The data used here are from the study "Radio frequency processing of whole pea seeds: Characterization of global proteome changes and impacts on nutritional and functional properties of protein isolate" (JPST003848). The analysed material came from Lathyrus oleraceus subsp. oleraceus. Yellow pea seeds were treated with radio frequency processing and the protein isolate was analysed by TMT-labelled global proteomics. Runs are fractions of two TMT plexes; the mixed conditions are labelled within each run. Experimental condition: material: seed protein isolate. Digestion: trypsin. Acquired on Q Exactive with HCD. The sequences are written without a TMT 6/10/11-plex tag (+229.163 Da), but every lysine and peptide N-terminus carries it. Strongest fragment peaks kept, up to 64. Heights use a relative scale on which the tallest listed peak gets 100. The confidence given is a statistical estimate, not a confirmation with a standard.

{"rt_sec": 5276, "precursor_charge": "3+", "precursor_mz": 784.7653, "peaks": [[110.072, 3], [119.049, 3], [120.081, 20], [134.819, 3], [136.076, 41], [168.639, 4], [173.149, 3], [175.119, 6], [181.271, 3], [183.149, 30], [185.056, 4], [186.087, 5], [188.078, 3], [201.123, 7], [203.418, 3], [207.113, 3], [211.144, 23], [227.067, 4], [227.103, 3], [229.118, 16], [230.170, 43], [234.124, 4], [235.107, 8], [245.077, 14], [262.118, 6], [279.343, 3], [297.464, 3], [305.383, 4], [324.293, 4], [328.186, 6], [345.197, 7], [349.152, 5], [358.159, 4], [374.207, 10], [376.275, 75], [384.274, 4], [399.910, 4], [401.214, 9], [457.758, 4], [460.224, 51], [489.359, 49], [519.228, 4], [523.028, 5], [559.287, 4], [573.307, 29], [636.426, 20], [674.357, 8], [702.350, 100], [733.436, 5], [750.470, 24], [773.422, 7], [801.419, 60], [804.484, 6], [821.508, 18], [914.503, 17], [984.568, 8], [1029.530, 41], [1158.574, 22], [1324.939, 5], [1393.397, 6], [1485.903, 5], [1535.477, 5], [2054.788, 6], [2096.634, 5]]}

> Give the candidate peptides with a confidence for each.
* DDIEVLDEPLYANFLK | 0.99

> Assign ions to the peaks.
* 376.275 = y1
* 489.359 = y2
* 636.426 = y3
* 750.470 = y4
* 821.508 = y5
* 984.568 = y6
* 345.197 = b1
* 460.224 = b2
* 573.307 = b3
* 702.350 = b4
* 801.419 = b5
* 914.503 = b6
* 1029.530 = b7
* 1158.574 = b8
* 804.484 = y5-17
* 674.357 = a4
* 773.422 = a5
* 183.149 = PL-28 internal
* 186.087 = AN internal
* 201.123 = DI-28 internal
* 207.113 = YA-28 internal
* 211.144 = PL internal
* 227.067 = DE-18 internal
* 227.103 = EP internal
* 229.118 = DI internal
* 234.124 = NF-28 internal
* 235.107 = YA internal
* 245.077 = DE internal
* 262.118 = NF internal
* 328.186 = VLD internal
* 349.152 = YAN internal
* 358.159 = DIE internal
* 374.207 = PLY internal
* 559.287 = PLYAN internal
* 120.081 = immonium F
* 136.076 = immonium Y
* 230.170 = cleaved tag